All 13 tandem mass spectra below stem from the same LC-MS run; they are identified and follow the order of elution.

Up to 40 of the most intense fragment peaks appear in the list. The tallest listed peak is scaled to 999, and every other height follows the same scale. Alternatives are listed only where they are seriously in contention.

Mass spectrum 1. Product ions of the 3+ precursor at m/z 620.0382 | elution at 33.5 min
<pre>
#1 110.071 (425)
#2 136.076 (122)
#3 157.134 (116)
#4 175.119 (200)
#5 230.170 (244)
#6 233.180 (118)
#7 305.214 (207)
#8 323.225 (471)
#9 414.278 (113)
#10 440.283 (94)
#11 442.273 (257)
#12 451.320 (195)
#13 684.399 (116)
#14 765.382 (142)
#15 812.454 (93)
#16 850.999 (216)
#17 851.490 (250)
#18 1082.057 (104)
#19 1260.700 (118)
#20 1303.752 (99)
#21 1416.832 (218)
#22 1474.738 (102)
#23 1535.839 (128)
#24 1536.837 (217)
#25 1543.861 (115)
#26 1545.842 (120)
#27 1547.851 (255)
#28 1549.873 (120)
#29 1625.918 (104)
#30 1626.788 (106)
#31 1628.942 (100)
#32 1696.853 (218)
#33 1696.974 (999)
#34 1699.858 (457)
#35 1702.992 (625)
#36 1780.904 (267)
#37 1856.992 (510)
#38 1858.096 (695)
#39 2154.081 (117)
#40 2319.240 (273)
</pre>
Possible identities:
#1 [TMTpro]-HLGALLHEAIQVPR [very likely, 90%]
Error: +1.0 ppm
Protein: Dystrophin-related protein 2 (Drp2, Q9EPA0)
Taxon: Rattus norvegicus
Assigned peaks: [(110.071, "imm. H"), (175.119, "y1"), (305.214, "tag ion"), (414.278, "a1"), (442.273, "b1"), (812.454, "y7"), (1303.752, "y12"), (1416.832, "y13"), (1858.096, "prec")]

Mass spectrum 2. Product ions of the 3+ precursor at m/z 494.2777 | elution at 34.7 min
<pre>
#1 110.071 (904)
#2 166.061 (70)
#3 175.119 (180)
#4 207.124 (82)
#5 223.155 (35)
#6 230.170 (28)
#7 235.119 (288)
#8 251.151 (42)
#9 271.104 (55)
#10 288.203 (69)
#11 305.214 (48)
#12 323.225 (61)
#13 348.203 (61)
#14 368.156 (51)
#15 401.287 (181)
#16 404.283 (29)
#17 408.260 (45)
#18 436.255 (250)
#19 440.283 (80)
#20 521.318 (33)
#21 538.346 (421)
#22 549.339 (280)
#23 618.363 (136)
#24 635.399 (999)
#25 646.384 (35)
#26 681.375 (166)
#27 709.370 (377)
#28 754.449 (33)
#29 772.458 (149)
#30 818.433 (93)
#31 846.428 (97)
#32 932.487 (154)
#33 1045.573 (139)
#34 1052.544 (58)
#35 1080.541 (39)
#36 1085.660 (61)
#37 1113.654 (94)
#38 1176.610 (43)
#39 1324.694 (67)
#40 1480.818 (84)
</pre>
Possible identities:
#1 [TMTpro]-MLC[Carbamidomethyl]HPHIIR [near certain, 99%]
Error: -1.0 ppm
Protein: Serine/threonine-protein kinase SIK3 (Sik3, M0RD40)
Taxon: Rattus norvegicus
Assigned peaks: [(110.071, "imm. H"), (175.119, "y1"), (207.124, "int(HP-CO)"), (223.155, "int(HI-CO)"), (235.119, "int(HP)"), (251.151, "int(HI)"), (288.203, "y2"), (305.214, "tag ion"), (348.203, "int(PHI)"), (401.287, "y3"), (408.260, "a1"), (436.255, "b1"), (521.318, "y4-NH3"), (538.346, "y4"), (549.339, "b2"), (635.399, "y5"), (681.375, "a3"), (709.370, "b3"), (772.458, "y6"), (818.433, "a4"), (846.428, "b4"), (932.487, "y7"), (1045.573, "y8"), (1052.544, "a6"), (1080.541, "b6"), (1480.818, "prec")]

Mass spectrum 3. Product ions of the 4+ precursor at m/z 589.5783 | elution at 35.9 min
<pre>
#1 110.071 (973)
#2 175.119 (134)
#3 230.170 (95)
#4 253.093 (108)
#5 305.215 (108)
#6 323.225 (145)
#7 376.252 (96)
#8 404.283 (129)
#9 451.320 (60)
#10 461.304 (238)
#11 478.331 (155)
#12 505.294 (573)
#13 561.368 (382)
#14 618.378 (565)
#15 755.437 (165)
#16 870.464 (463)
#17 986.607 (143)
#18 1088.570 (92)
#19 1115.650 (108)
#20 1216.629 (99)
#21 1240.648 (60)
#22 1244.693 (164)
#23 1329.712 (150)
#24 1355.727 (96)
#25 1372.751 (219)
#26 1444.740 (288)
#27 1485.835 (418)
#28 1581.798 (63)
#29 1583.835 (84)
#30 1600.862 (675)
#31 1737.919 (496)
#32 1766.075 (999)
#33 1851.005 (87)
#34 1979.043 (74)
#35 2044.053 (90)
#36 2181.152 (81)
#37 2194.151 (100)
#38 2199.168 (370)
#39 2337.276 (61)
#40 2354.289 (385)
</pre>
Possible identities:
#1 [TMTpro]-AEIHDLQEEHIK[TMTpro]ER [near certain, 99%]
Error: +0.1 ppm
Protein: Kinesin-like protein (Kif3b, A0ABK0LAF7)
Taxon: Rattus norvegicus
Assigned peaks: [(110.071, "imm. H"), (175.119, "y1"), (253.093, "int(HD)"), (305.215, "tag ion"), (376.252, "b1"), (505.294, "b2"), (618.378, "b3"), (755.437, "b4"), (870.464, "b5"), (986.607, "y5"), (1115.650, "y6"), (1240.648, "b8"), (1244.693, "y7"), (1355.727, "y8-NH3"), (1372.751, "y8"), (1485.835, "y9"), (1583.835, "y10-NH3"), (1600.862, "y10"), (1737.919, "y11"), (1851.005, "y12")]

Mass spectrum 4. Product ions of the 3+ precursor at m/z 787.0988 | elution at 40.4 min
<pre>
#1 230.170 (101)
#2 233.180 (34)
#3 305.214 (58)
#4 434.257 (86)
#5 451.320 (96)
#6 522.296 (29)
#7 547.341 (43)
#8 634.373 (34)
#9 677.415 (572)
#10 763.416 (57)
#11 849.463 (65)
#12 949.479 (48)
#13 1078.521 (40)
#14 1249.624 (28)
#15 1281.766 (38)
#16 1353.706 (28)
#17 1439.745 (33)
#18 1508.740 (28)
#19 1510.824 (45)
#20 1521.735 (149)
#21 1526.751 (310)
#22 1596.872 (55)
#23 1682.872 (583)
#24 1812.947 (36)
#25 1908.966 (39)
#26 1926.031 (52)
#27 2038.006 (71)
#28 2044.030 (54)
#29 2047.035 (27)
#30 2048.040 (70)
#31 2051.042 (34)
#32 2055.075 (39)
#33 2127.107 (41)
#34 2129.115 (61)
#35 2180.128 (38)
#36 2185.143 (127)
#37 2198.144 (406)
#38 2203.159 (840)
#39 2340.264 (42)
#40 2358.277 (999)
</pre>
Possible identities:
#1 [TMTpro]-ELSEGEEK[TMTpro]GDPEK[TMTpro] [near certain, 99%]
Error: +0.4 ppm
Assigned peaks: [(305.214, "tag ion"), (434.257, "b1"), (451.320, "y1"), (547.341, "b2"), (634.373, "b3"), (677.415, "y3"), (763.416, "b4"), (849.463, "y5"), (949.479, "b6"), (1078.521, "b7"), (1281.766, "y6"), (1510.824, "b8"), (1596.872, "y9"), (1682.872, "b10"), (1812.947, "y11"), (1908.966, "b12"), (1926.031, "y12")]

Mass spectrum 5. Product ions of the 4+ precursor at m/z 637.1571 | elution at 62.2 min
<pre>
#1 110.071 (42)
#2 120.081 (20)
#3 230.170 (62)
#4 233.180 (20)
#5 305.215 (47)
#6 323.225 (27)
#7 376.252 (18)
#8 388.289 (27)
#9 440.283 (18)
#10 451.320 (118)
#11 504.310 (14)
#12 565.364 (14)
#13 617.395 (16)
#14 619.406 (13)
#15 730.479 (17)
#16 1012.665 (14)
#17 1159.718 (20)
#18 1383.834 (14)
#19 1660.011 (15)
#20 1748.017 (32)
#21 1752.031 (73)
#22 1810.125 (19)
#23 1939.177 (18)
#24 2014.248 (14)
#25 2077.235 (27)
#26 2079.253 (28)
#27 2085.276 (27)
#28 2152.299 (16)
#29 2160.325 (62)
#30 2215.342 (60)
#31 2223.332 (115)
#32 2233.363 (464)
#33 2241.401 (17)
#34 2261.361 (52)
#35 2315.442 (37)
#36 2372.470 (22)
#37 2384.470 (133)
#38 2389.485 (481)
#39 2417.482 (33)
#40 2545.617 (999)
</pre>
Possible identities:
#1 [TMTpro]-AQLLK[TMTpro]EELK[TMTpro]EK[TMTpro] [very likely, 90%]
Error: -0.2 ppm
Protein: Prostaglandin-H2 D-isomerase (Ptgds, P22057)
Taxon: Rattus norvegicus
Assigned peaks: [(305.215, "tag ion"), (376.252, "b1"), (451.320, "y1"), (504.310, "b2"), (617.395, "b3"), (730.479, "b4"), (1012.665, "y3"), (1383.834, "y6"), (2545.617, "prec")]

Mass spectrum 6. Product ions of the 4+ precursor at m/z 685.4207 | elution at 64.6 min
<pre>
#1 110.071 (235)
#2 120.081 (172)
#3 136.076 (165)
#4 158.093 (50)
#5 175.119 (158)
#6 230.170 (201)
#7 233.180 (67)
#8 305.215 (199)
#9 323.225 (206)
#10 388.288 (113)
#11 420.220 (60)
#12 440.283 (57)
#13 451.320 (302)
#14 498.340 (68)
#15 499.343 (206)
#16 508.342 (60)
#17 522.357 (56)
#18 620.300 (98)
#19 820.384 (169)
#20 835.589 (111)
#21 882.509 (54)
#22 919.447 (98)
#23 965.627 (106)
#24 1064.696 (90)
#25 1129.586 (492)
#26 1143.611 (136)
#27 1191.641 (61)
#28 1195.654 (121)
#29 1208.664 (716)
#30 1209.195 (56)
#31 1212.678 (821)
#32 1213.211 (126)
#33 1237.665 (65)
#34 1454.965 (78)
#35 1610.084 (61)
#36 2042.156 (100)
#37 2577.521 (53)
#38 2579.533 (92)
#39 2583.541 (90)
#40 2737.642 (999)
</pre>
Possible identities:
#1 [TMTpro]-K[TMTpro]VEVIK[TMTpro]PLVAEAETSGR [near certain, 99%]
Error: +0.5 ppm
Protein: 3-hydroxy-3-methylglutaryl-coenzyme A reductase (Hmgcr, P51639)
Taxon: Rattus norvegicus
Assigned peaks: [(158.093, "y1-NH3"), (175.119, "y1"), (305.215, "tag ion"), (420.220, "y4"), (620.300, "y6"), (820.384, "y8"), (919.447, "y9"), (965.627, "b3"), (1064.696, "b4"), (1129.586, "y11"), (1610.084, "b6")]

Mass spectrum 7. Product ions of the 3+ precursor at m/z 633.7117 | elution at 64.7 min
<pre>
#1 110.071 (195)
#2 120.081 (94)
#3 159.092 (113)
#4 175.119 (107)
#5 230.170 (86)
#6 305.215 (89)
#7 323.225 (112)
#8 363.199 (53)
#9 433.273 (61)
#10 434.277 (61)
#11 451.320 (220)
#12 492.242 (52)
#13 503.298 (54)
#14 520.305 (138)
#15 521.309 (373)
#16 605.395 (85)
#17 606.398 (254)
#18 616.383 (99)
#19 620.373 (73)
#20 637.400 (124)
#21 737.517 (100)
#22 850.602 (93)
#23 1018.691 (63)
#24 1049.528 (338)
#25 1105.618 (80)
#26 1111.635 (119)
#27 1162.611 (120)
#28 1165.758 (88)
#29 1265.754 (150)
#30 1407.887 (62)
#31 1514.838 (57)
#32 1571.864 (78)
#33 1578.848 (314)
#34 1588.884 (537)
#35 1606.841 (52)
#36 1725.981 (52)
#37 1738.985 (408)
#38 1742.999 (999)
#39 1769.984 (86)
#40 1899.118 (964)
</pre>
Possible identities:
#1 [TMTpro]-K[TMTpro]LPAFLEETSR [near certain, 99%]
Error: +0.5 ppm
Protein: Plexin-B3 (Plxnb3, D3ZLH5)
Taxon: Rattus norvegicus
Assigned peaks: [(120.081, "imm. F"), (175.119, "y1"), (305.215, "tag ion"), (363.199, "y3"), (492.242, "y4"), (737.517, "b1"), (850.602, "b2"), (1018.691, "b4"), (1049.528, "y9"), (1162.611, "y10"), (1165.758, "b5"), (1407.887, "b7"), (1899.118, "prec")]

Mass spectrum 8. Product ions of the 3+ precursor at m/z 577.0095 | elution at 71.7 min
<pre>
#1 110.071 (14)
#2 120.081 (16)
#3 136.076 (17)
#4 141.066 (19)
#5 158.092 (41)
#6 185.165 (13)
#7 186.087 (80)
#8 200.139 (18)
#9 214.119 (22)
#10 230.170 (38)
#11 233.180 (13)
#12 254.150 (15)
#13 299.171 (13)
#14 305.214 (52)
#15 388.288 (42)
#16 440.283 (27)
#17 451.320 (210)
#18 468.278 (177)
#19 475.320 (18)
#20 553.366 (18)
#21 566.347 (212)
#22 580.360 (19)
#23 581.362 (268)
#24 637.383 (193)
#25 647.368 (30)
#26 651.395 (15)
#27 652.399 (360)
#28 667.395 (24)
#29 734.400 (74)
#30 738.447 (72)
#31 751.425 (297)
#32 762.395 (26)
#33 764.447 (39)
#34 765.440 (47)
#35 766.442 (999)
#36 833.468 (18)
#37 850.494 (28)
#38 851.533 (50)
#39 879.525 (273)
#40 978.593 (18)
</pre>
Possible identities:
#1 [TMTpro]-YIANLVNADK[TMTpro] [near certain, 99%]
Error: -0.0 ppm
Protein: Vacuolar protein sorting-associated protein 33B (Vps33b, Q63616)
Taxon: Rattus norvegicus
Assigned peaks: [(136.076, "imm. Y"), (158.092, "int(AN-CO)"), (186.087, "int(AN)"), (214.119, "int(VN)"), (299.171, "int(IAN)"), (305.214, "tag ion"), (440.283, "a1"), (451.320, "y1"), (468.278, "b1"), (553.366, "a2"), (566.347, "y2"), (581.362, "b2"), (637.383, "y3"), (652.399, "b3"), (734.400, "y4-NH3"), (738.447, "a4"), (751.425, "y4"), (766.442, "b4"), (833.468, "y5-NH3"), (850.494, "y5"), (851.533, "a5"), (879.525, "b5"), (978.593, "b6")]

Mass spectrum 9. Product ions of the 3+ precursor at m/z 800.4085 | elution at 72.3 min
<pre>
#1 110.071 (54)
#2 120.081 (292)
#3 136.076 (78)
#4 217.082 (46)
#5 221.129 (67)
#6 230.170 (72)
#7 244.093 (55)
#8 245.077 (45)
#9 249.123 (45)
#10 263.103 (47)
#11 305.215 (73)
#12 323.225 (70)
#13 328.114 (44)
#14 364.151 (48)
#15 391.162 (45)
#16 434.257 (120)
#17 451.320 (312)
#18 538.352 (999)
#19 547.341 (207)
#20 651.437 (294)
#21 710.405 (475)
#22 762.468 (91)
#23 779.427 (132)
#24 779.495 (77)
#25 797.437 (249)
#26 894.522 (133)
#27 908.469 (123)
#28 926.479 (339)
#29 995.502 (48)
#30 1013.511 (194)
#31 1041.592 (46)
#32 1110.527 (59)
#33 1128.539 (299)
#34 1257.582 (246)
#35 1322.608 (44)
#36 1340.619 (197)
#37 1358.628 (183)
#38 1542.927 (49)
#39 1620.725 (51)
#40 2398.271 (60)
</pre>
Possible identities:
#1 [TMTpro]-ELYSESDETFDQISK[TMTpro] [near certain, 99%]
Error: -0.0 ppm
Assigned peaks: [(120.081, "imm. F"), (136.076, "imm. Y"), (217.082, "int(SE)"), (221.129, "int(TF-CO)"), (244.093, "int(DQ)"), (245.077, "int(DE)"), (249.123, "int(TF)"), (263.103, "int(FD)"), (305.215, "tag ion"), (364.151, "int(TFD)"), (391.162, "int(FDQ)"), (434.257, "b1"), (451.320, "y1"), (538.352, "y2"), (547.341, "b2"), (651.437, "y3"), (710.405, "b3"), (762.468, "y4-NH3"), (779.427, "b4-H2O"), (779.495, "y4"), (797.437, "b4"), (894.522, "y5"), (908.469, "b5-H2O"), (926.479, "b5"), (995.502, "b6-H2O"), (1013.511, "b6"), (1041.592, "y6"), (1110.527, "b7-H2O"), (1128.539, "b7"), (1257.582, "b8"), (1340.619, "b9-H2O"), (1358.628, "b9"), (1620.725, "b11")]

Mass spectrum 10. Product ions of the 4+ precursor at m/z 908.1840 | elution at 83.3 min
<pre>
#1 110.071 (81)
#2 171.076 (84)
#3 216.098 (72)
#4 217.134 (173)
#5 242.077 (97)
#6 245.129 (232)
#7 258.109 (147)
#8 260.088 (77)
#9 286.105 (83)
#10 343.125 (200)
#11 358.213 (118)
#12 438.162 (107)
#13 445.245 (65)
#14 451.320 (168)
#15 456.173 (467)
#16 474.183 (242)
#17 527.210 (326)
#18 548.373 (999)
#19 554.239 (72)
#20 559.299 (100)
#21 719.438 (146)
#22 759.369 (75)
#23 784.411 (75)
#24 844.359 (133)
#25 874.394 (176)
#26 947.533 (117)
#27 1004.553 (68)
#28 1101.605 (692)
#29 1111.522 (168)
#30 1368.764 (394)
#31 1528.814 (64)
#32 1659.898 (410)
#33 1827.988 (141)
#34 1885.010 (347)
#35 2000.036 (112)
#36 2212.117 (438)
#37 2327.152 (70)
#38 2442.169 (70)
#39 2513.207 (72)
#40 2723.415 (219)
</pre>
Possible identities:
#1 [Acetyl]-AGSDTAPFLSQADDPDDGPAPGHPGLPGPMGNPK[TMTpro] [near certain, 99%]
Error: +0.1 ppm
Assigned peaks: [(110.071, "imm. H"), (171.076, "b2"), (216.098, "int(SQ)"), (217.134, "int(PF-CO)"), (242.077, "int(GSD-H2O)"), (245.129, "int(PF)"), (258.109, "b3"), (260.088, "int(GSD)"), (358.213, "int(PFL)"), (445.245, "int(PFLS)"), (451.320, "y1"), (456.173, "b5-H2O"), (474.183, "b5"), (527.210, "b6-H2O"), (548.373, "y2"), (554.239, "int(PGPMGN)"), (559.299, "int(PGHPGL)"), (719.438, "y4"), (947.533, "y6"), (1004.553, "y7"), (1101.605, "y8"), (1368.764, "y11"), (1659.898, "y14"), (1827.988, "y16"), (1885.010, "y17"), (2000.036, "y18"), (2212.117, "y20"), (2327.152, "y21"), (2442.169, "y22"), (2513.207, "y23")]

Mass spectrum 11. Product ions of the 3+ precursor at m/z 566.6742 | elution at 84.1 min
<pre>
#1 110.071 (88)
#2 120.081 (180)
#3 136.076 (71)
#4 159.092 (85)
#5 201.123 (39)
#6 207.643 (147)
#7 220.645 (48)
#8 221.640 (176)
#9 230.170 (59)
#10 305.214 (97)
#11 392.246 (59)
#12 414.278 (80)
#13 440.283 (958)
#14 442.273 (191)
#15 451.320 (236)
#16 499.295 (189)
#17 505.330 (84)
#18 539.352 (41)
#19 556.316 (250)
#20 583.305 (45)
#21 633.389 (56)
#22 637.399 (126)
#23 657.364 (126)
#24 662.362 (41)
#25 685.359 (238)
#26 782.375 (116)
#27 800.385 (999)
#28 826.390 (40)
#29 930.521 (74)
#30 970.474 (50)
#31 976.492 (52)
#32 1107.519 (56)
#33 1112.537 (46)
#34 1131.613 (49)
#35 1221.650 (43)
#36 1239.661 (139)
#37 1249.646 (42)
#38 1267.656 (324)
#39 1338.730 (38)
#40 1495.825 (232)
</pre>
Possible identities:
#1 [TMTpro]-SLQDISLWK[TMTpro] [very likely, 90%]
Error: -0.1 ppm
Assigned peaks: [(159.092, "imm. W"), (305.214, "tag ion"), (392.246, "b1"), (451.320, "y1"), (505.330, "b2"), (633.389, "b3"), (637.399, "y2"), (930.521, "b6-H2O")]

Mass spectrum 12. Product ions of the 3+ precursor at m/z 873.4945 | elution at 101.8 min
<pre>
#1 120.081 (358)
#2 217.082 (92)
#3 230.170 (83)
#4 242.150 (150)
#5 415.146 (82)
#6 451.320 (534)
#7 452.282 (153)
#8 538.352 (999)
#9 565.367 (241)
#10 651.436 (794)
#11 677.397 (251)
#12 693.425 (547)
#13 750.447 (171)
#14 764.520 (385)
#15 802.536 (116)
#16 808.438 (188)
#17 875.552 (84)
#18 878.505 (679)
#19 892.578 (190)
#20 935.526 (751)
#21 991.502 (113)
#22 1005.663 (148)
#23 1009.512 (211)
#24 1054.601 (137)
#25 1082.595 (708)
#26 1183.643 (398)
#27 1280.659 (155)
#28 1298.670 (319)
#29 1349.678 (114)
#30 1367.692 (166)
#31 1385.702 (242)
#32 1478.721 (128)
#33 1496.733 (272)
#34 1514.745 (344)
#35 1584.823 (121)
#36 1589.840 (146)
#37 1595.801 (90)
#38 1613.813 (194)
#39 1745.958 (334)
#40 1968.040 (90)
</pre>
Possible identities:
#1 [TMTpro]-FLQGQGFTDSEVLQLLSK[TMTpro] [near certain, 99%]
Error: +0.2 ppm
Protein: Transcription termination factor 2, mitochondrial (Mterf2, Q5XIE2)
Taxon: Rattus norvegicus
Assigned peaks: [(120.081, "imm. F"), (217.082, "int(TD)"), (242.150, "int(LQ)"), (451.320, "y1"), (452.282, "b1"), (538.352, "y2"), (565.367, "b2"), (651.436, "y3"), (693.425, "b3"), (750.447, "b4"), (764.520, "y4"), (875.552, "y5-NH3"), (878.505, "b5"), (892.578, "y5"), (935.526, "b6"), (1005.663, "y6"), (1054.601, "a7"), (1082.595, "b7"), (1183.643, "b8"), (1280.659, "b9-H2O"), (1298.670, "b9"), (1367.692, "b10-H2O"), (1385.702, "b10"), (1496.733, "b11-H2O"), (1514.745, "b11"), (1595.801, "b12-H2O"), (1613.813, "b12"), (1968.040, "b15")]

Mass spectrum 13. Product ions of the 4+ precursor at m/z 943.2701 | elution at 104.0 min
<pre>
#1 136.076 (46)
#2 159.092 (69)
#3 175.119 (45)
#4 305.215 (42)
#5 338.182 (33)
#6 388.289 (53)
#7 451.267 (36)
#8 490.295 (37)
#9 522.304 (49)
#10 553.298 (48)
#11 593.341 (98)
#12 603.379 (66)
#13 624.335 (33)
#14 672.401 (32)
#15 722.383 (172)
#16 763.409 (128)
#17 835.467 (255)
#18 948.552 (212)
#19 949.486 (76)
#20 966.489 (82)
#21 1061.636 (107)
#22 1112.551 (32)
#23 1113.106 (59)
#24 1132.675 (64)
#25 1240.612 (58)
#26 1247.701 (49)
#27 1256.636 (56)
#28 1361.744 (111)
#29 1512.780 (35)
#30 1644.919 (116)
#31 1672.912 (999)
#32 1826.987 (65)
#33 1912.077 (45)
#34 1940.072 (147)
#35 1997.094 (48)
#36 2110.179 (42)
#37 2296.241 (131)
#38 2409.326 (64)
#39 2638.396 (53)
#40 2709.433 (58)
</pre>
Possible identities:
#1 [TMTpro]-GQIC[Carbamidomethyl]WYQK[TMTpro]PGIGLDAINDALLLEAAIYR [near certain, 99%]
Error: -0.2 ppm
Assigned peaks: [(136.076, "imm. Y"), (159.092, "imm. W"), (175.119, "y1"), (305.215, "tag ion"), (338.182, "y2"), (451.267, "y3"), (490.295, "b2"), (522.304, "y4"), (553.298, "int(PGIGLD)"), (593.341, "y5"), (603.379, "b3"), (722.383, "y6"), (763.409, "b4"), (835.467, "y7"), (948.552, "y8"), (949.486, "b5"), (1061.636, "y9"), (1112.551, "b6"), (1113.106, "b14++"), (1132.675, "y10"), (1240.612, "b7"), (1247.701, "y11"), (1361.744, "y12"), (1644.919, "a8"), (1672.912, "b8"), (1826.987, "b10"), (1912.077, "a11"), (1940.072, "b11"), (1997.094, "b12"), (2110.179, "b13"), (2296.241, "b15"), (2409.326, "b16"), (2638.396, "b18"), (2709.433, "b19")]

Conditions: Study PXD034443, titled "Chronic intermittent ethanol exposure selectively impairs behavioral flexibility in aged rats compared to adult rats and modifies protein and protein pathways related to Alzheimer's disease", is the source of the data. Source species: Rattus norvegicus. Conditions of this sample: material: hippocampus; time: young adult (8 weeks old at start); tmt mix: ethanol gavage and water gavage rats; fraction: 13. Digested with trypsin. The spectra were recorded on Q Exactive HF.